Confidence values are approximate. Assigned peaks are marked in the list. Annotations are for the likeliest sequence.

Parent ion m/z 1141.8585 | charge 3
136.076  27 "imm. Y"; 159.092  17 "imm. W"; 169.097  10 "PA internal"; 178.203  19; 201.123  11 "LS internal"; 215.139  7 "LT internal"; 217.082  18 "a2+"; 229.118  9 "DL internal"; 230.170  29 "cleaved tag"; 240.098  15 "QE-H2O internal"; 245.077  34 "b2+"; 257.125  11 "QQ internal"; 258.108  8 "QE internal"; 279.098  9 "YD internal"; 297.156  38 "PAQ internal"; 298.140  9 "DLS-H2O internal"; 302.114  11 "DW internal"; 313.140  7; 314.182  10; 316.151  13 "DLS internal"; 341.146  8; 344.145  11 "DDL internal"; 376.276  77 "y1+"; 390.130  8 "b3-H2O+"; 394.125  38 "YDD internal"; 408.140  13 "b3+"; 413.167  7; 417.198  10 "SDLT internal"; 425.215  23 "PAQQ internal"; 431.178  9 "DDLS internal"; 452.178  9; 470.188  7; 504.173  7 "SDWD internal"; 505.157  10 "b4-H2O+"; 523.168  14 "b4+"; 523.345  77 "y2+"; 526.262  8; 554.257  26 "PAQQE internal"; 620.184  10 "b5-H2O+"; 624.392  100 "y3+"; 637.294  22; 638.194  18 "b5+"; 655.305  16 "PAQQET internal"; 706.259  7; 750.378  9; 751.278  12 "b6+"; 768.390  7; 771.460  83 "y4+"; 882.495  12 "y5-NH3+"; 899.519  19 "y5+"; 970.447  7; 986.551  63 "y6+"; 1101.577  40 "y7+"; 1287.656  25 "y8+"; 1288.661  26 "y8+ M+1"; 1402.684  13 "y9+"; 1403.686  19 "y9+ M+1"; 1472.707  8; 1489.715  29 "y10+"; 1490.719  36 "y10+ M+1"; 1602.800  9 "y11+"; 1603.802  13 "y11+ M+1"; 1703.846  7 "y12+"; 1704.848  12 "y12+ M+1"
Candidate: DEYDDLSDLTPAQQETLSDWDSQFTFK(tmt)
ID confidence: near certain
Modified residues: a TMT 6/10/11-plex tag on K27; Error: +0.6 ppm; Explained intensity: 90%; Bond coverage: 17 of 26; Source protein: Membrane-associated progesterone receptor component 1 (Pgrmc1, O55022); Position in protein: 137-163; Protein's organism: Mus musculus; Neutral mass: 3422.554 Da

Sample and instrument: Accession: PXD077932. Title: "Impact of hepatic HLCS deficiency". The biological material was derived from Mus musculus. Conditions of this sample: run type: fraction series; material: liver; genotype: Hlcs floxed; time: 24 h fasted; tmt mix: eGFP-injected control and iCre-injected Hlcs liver knockout; fraction: 18. Protease for the digest: trypsin. For these measurements the instrument was Orbitrap Fusion Lumos and fragmentation was done by HCD.